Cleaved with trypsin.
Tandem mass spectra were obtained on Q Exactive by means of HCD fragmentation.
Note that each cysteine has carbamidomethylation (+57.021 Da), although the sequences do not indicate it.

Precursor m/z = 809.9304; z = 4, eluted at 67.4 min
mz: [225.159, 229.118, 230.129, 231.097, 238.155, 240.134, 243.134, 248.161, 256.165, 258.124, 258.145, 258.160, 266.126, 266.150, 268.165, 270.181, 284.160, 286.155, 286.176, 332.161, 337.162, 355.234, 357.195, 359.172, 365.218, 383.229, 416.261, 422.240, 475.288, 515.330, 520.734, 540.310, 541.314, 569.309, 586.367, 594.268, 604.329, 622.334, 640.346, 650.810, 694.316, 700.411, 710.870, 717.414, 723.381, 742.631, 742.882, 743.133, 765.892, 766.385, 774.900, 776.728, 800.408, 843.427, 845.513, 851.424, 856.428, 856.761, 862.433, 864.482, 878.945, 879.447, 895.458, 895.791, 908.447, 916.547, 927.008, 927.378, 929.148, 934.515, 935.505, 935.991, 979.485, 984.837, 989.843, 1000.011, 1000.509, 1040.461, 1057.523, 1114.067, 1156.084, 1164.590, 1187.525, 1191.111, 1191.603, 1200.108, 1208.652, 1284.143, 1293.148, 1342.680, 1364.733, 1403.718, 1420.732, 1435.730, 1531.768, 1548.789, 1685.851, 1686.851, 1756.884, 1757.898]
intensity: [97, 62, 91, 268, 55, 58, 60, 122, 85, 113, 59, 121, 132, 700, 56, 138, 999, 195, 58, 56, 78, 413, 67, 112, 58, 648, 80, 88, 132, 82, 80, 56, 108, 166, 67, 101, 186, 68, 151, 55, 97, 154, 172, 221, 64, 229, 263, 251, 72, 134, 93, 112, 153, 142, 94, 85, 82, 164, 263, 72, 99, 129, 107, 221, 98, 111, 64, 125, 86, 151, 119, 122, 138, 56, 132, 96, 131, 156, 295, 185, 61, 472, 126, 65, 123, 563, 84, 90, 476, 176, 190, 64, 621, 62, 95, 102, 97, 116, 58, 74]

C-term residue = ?
It is lysine (K).

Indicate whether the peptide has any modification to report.
No, none.

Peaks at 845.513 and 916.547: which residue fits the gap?
The two peaks differ by 71.034; this matches alanine (A), residue mass 71.037.

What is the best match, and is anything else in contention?
VGIPSVVWATIDELAHQPDEYAKIENLTK [99%]

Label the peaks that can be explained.
229.118 (ID internal); 230.129 (WA-28 internal); 243.134 (EL internal); 248.161 (y2); 258.124 (WA internal); 258.160 (VW-28 internal); 266.126 (HQ internal); 266.150 (PSV-18 internal); 268.165 (GIP internal); 270.181 (b3); 284.160 (PSV internal); 286.155 (VW internal); 286.176 (SVV internal); 337.162 (AHQ internal); 359.172 (WAT internal); 383.229 (PSVV internal); 475.288 (y4); 540.310 (y9^2); 569.309 (PSVVW internal); 604.329 (y5); 640.346 (PSVVWA internal); 710.870 (y12^2); 717.414 (y6); 742.631 (y26^4); 742.882 (y26^4 13C); 743.133 (y26^4 13C2); 765.892 (y13-18^2); 766.385 (y13-17^2); 774.900 (y13^2); 776.728 (y20^3); 800.408 (y21^3); 843.427 (y14^2); 845.513 (y7); 862.433 (y22^3); 878.945 (y15^2); 879.447 (y15^2 13C); 895.458 (y23^3); 895.791 (y23^3 13C); 916.547 (y8); 989.843 (y26^3); 1000.011 (y17^2); 1000.509 (y17^2 13C); 1057.523 (y18^2); 1114.067 (y19^2); 1156.084 (y20-17^2); 1164.590 (y20^2); 1191.111 (y21-18^2); 1191.603 (y21-18^2 13C); 1200.108 (y21^2); 1208.652 (y10); 1284.143 (y22-18^2); 1293.148 (y22^2); 1342.680 (y23^2); 1403.718 (y12-17); 1420.732 (y12); 1435.730 (y25^2); 1531.768 (y13-17); 1548.789 (y13); 1685.851 (y14); 1686.851 (y14 13C); 1756.884 (y15); 1757.898 (y15 13C)